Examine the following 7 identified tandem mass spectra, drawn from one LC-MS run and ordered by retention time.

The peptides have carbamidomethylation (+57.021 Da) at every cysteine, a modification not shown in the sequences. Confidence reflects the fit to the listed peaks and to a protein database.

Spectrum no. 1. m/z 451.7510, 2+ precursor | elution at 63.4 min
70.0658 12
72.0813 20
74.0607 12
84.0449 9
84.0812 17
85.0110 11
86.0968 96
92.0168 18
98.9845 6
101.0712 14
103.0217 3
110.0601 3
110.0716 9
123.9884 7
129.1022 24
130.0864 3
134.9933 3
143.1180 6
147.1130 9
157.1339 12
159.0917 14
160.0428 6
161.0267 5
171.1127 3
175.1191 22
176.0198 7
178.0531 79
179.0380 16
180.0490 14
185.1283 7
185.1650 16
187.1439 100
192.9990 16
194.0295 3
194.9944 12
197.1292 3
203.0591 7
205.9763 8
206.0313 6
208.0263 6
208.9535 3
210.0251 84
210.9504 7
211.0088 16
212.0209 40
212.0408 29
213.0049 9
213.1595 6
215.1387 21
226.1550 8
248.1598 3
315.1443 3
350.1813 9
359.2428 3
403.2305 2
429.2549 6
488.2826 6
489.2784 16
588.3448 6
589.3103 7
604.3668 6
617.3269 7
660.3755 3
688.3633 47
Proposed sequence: TIAEELAR (98%)
Precursor error: +0.6 ppm
Backbone bonds with an ion: 5 of 7
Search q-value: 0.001
Residues whose order the peaks leave open: T1-I2, L6-A7
Ions assigned: 74.0607 (a1); 84.0449 (imm. E-18); 86.0968 (imm. L/I); 175.1191 (y1); 187.1439 (a2); 197.1292 (b2-18); 215.1387 (b2); 359.2428 (y3); 488.2826 (y4); 617.3269 (y5); 688.3633 (y6)

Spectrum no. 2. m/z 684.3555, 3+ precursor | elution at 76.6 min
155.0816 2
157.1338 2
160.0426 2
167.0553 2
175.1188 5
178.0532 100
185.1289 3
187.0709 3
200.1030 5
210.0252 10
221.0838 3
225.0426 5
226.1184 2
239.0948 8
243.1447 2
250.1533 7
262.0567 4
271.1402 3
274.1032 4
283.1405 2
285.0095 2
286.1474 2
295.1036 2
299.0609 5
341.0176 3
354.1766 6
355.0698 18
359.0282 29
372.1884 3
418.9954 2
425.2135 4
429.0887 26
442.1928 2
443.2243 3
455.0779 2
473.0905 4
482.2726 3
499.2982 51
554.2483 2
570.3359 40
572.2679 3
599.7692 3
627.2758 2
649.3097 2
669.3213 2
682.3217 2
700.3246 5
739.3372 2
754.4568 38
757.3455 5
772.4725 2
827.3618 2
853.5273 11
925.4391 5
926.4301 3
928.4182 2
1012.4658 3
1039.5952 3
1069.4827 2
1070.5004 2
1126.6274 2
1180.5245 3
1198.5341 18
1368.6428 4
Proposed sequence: AGAATAEQGPASGEVALAPVQR (99%)
Precursor error: +0.2 ppm
Backbone bonds with an ion: 16 of 21
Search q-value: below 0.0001
Residues whose order the peaks leave open: A1-A3, P10-A11, P19-Q21
Ions assigned: 155.0816 (GP internal); 157.1338 (AL-28 internal); 175.1188 (y1); 185.1289 (AL internal); 187.0709 (GE internal); 200.1030 (b3); 226.1184 (GPA internal); 243.1447 (a4); 250.1533 (y4^2+); 271.1402 (b4); 274.1032 (SGE internal); 283.1405 (QGP internal); 286.1474 (y2-17); 354.1766 (b5-18); 372.1884 (b5); 425.2135 (b6-18); 442.1928 (PASGE internal); 443.2243 (b6); 482.2726 (y4-17); 499.2982 (y4); 570.3359 (y5); 572.2679 (b7); 682.3217 (b8-18); 700.3246 (b8); 739.3372 (b9-18); 754.4568 (y7); 757.3455 (b9); 853.5273 (y8); 925.4391 (b11); 1012.4658 (b12); 1039.5952 (y10); 1069.4827 (b13); 1126.6274 (y11); 1180.5245 (b14-18); 1198.5341 (b14); 1368.6428 (b16)

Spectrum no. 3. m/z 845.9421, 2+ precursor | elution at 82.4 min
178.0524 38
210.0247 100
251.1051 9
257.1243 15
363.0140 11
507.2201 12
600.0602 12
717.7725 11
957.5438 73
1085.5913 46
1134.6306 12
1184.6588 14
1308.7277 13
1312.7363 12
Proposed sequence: SYQQVQPAVSVSIER (90%)
Precursor error: +0.6 ppm
Backbone bonds with an ion: 5 of 14
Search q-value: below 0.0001
Residues whose order the peaks leave open: S1-Y2, P7-R15
Ions assigned: 251.1051 (b2); 257.1243 (QQ internal); 507.2201 (b4); 957.5438 (y9); 1085.5913 (y10); 1184.6588 (y11); 1312.7363 (y12)

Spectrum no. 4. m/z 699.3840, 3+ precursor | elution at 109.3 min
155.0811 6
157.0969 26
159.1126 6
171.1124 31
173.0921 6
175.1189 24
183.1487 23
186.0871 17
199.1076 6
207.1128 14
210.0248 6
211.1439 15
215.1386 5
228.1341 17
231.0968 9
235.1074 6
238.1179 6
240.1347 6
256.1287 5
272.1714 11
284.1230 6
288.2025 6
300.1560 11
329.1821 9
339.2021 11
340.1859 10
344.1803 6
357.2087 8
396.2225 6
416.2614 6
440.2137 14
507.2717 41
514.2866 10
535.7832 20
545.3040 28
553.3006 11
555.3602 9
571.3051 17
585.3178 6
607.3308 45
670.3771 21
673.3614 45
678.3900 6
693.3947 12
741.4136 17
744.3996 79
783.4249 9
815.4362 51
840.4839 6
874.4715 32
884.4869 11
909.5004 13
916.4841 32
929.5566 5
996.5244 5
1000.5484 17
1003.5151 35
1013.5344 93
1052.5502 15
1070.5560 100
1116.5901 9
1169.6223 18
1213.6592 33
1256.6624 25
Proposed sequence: GVATEIVAVSVGPTAAQEQLR (99%)
Precursor error: +1.4 ppm
Backbone bonds with an ion: 18 of 20
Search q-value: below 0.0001
Residues whose order the peaks leave open: G1-V2, E5-I6
Ions assigned: 155.0811 (GP internal); 157.0969 (b2); 171.1124 (VA internal); 173.0921 (AT internal); 175.1189 (y1); 199.1076 (PT internal); 228.1341 (b3); 231.0968 (TE internal); 238.1179 (GPT-18 internal); 256.1287 (GPT internal); 288.2025 (y2); 329.1821 (b4); 344.1803 (TEI internal); 416.2614 (y3); 440.2137 (b5-18); 507.2717 (y9^2+); 535.7832 (y10^2+); 545.3040 (y4); 553.3006 (b6-18); 571.3051 (b6); 585.3178 (y11^2+); 670.3771 (b7); 673.3614 (y5); 741.4136 (b8); 744.3996 (y6); 815.4362 (y7); 840.4839 (b9); 884.4869 (y17^2+); 909.5004 (b10-18); 916.4841 (y8); 1013.5344 (y9); 1052.5502 (y10-18); 1070.5560 (y10); 1169.6223 (y11); 1256.6624 (y12)

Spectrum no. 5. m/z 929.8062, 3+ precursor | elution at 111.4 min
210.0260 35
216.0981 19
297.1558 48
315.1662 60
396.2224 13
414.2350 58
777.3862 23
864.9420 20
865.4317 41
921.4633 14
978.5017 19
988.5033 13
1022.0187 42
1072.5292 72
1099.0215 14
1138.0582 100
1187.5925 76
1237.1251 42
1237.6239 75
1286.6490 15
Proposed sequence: NTVVVMTSNLGSAQIQELAGDREAQR (90%)
Precursor error: -0.5 ppm
Backbone bonds with an ion: 9 of 25
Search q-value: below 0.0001
Residues whose order the peaks leave open: N1-T2, G11-R26
Ions assigned: 216.0981 (b2); 297.1558 (b3-18); 315.1662 (b3); 396.2224 (b4-18); 414.2350 (b4); 864.9420 (y16^2+); 921.4633 (y17^2+); 978.5017 (y18^2+); 1022.0187 (y19^2+); 1072.5292 (y20^2+); 1138.0582 (y21^2+); 1187.5925 (y22^2+); 1237.1251 (y23^2+); 1237.6239 (y23^2+ M+1); 1286.6490 (y24^2+)

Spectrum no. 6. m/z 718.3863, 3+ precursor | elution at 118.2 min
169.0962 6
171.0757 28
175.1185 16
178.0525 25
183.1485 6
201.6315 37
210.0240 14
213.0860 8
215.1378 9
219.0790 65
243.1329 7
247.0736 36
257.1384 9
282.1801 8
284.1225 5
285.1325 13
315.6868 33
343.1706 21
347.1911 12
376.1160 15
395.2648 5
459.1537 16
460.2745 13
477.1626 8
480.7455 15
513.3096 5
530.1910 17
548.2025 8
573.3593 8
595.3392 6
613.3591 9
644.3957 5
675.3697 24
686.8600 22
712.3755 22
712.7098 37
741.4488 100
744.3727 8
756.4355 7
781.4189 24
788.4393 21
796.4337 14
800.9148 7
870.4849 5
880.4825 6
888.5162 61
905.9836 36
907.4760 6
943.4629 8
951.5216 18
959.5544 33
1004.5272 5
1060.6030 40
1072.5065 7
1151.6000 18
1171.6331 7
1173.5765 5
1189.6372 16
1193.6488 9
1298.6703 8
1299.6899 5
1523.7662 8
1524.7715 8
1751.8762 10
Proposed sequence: EGRPIIDVALENTDLDRAR (90%)
Precursor error: +6.2 ppm
Backbone bonds with an ion: 11 of 18
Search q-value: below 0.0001
Residues whose order the peaks leave open: G2-R3, P4-I5, L10-E11, N12-D14, L15-D16, R17-A18
Ions assigned: 175.1185 (y1); 201.6315 (y3^2+); 315.6868 (y5^2+); 343.1706 (b3); 480.7455 (y8^2+); 675.3697 (y18^3+); 686.8600 (y12^2+); 712.3755 (precursor-18^3+); 712.7098 (precursor-17^3+); 744.3727 (y13^2+); 781.4189 (b7); 800.9148 (y14^2+); 880.4825 (b8); 905.9836 (y16^2+); 943.4629 (y8-17); 951.5216 (b9); 1072.5065 (y9-17); 1193.6488 (b11); 1523.7662 (b14); 1524.7715 (b14 M+1); 1751.8762 (b16)
Probably mixed in: DMETAFPALLAEK, 2+, precursor 718.36. Ions: 247.0736 (b2); 347.1911 (y3); 376.1160 (b3); 460.2745 (y4); 477.1626 (b4); 548.2025 (b5); 573.3593 (y5); 644.3957 (y6); 741.4488 (y7); 888.5162 (y8); 959.5544 (y9); 1060.6030 (y10); 1189.6372 (y11)

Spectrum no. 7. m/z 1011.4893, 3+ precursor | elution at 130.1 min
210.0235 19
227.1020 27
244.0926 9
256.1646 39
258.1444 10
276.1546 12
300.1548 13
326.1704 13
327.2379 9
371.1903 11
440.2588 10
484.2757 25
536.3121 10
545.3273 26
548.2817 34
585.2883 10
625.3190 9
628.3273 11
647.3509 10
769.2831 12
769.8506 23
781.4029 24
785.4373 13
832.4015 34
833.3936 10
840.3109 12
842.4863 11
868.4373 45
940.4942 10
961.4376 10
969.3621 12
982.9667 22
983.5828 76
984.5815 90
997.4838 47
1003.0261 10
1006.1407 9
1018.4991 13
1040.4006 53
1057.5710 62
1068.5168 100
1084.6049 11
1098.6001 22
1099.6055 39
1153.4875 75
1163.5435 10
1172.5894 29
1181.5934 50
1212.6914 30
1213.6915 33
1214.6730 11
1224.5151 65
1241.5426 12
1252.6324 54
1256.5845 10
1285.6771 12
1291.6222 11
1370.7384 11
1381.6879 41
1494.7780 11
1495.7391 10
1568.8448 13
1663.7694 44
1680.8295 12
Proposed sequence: [Gln->pyro-Glu]-QYNDQHAEAIAKGELEALAESSSAFIEK (99%)
Precursor error: +1.6 ppm
Backbone bonds with an ion: 17 of 27
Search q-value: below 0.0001
Residues whose order the peaks leave open: Q1-H6, G13-E14, S22-A24, F25-I26, E27-K28
Ions assigned: 244.0926 (DQ internal); 256.1646 (AIA internal); 258.1444 (y2-18); 276.1546 (y2); 300.1548 (GEL internal); 536.3121 (y4); 769.2831 (b6); 769.8506 (b14^2+); 781.4029 (y7); 832.4015 (y16-17^2+); 840.3109 (b7); 868.4373 (y8); 940.4942 (y18^2+); 969.3621 (b8); 982.9667 (b18^2+); 997.4838 (y9); 1018.4991 (b19^2+); 1040.4006 (b9); 1068.5168 (y10); 1153.4875 (b10); 1181.5934 (y11); 1224.5151 (b11); 1252.6324 (y12); 1381.6879 (y13); 1494.7780 (y14); 1680.8295 (y16)

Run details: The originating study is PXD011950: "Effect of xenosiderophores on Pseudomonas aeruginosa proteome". Organism of origin: Pseudomonas aeruginosa PAO1. The sample: strain: PAO1; material: cell lysate; medium: iron-starvation medium. enzyme=trypsin. Tandem mass spectra were obtained on Q Exactive.